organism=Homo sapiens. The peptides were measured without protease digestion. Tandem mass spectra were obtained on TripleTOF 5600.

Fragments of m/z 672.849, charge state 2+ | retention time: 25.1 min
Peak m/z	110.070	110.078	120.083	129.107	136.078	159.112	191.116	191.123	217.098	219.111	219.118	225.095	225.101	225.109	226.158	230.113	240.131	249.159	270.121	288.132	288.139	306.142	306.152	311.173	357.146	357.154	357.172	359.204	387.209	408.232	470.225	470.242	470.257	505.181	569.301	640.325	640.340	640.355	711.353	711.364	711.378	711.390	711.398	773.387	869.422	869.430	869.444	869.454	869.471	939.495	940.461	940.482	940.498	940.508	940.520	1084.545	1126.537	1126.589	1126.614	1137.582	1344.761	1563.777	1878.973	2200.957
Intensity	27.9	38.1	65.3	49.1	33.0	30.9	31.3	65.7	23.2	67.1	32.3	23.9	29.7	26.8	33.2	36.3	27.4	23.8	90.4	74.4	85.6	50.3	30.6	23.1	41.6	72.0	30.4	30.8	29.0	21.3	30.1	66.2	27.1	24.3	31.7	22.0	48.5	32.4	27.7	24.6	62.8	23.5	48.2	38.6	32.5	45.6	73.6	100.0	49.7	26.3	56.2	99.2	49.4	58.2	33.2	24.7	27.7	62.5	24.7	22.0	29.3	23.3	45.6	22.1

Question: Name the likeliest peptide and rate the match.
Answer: AFSVASAAAVLSHN
Match confidence: 0.99

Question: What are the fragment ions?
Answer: 110.070 is immonium H, 120.083 is immonium F, 191.116 is a2, 219.111 is b2, 230.113 is ASA internal, 270.121 is y2, 288.132 is b3-H2O, 306.142 is b3, 357.154 is y3, 387.209 is b4-H2O, 470.242 is y4, 569.301 is y5, 640.340 is y6, 711.378 is y7, 869.444 is y9, 940.482 is y10, 1126.589 is y12

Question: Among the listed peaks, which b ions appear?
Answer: b2 and b3.